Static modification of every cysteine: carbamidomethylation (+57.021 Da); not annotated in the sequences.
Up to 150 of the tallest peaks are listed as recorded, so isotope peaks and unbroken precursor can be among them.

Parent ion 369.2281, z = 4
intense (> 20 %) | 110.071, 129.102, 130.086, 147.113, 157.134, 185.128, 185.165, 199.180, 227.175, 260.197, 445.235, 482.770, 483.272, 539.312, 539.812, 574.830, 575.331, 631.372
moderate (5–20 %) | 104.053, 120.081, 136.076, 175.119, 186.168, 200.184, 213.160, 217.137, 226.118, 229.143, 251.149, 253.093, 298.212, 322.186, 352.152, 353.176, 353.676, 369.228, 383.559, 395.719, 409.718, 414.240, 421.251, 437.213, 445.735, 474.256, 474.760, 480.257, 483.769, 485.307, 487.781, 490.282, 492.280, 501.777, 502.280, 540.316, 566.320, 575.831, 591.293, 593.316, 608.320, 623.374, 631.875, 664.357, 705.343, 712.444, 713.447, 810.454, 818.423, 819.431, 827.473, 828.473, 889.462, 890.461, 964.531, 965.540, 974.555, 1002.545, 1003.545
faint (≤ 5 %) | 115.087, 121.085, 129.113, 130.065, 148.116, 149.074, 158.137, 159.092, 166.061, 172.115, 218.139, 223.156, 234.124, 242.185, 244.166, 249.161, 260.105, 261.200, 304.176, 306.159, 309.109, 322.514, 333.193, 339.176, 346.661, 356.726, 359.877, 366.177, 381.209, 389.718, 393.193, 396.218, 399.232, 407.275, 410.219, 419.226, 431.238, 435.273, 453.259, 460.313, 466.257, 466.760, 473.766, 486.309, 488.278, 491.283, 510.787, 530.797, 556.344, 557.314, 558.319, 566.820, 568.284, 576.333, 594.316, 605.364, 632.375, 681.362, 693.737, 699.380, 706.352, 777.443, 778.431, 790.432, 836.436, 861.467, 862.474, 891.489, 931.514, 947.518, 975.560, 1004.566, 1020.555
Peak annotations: 147.113 is y1, 260.197 is y2, 485.307 is y4, 556.344 is y5, 712.444 is y6, 356.726 is y6++, 827.473 is y7, 414.240 is y7++, 964.531 is y8, 482.770 is y8++, 539.312 is y9++, 359.877 is y9+++, 574.830 is y10++, 383.559 is y10+++, 631.372 is y11++, 421.251 is y11+++, 213.160 is b2, 129.102 is y1-H2O, 130.086 is y1-NH3, 242.185 is y2-H2O, 810.454 is y7-NH3, 473.766 is y8-H2O++, 474.256 is y8-NH3++, 530.797 is y9-NH3++, 566.320 is y10-NH3++, 185.165 is a2, 369.228 is precursor++++, 157.134 is internal LA-CO, 185.128 is internal LA, 199.180 is internal LL-CO, 223.156 is internal LH-CO, 226.118 is internal PQ, 227.175 is internal LL, 251.149 is internal LH, 253.093 is internal HD, 298.212 is internal LLA, 322.186 is internal ALH, 366.177 is internal LHD, 435.273 is internal LALH, 437.213 is internal ALHD, 453.259 is internal RAPQ, 110.071 is immonium H, 129.113 is immonium R, 148.116 is y1 iso1, 158.137 is internal LA-CO iso1, 186.168 is a2 iso1, 200.184 is internal LL-CO iso1, 261.200 is y2 iso1, 474.760 is y8-NH3++ iso1, 483.272 is y8++ iso1, 483.769 is y8++ iso2, 486.309 is y4 iso1, 539.812 is y9++ iso1, 540.316 is y9++ iso2, 566.820 is y10-NH3++ iso1, 575.331 is y10++ iso1, 575.831 is y10++ iso2, 576.333 is y10++ iso3, 631.875 is y11++ iso1, 632.375 is y11++ iso2, 713.447 is y6 iso1, 828.473 is y7 iso1, 965.540 is y8 iso1
Plausible peptides:
#1 VLLALHDRAPQLK (confidence 99%)
Modified residues: none
Calculated monoisotopic mass: 1472.8827 Da
Error: +0.4 ppm
Explained intensity: 68%
Bonds covered: 10 of 12
Source protein: Set1/Ash2 histone methyltransferase complex subunit ASH2 (ASH2L, Q9UBL3)
Protein's organism: Homo sapiens

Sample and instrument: The sample was prepared from Homo sapiens. Conditions of this sample: material: high-grade serous ovarian tumour tissue; clinical group: high-grade serous ovarian cancer. Cleaved with trypsin. Fragment ions were generated by HCD.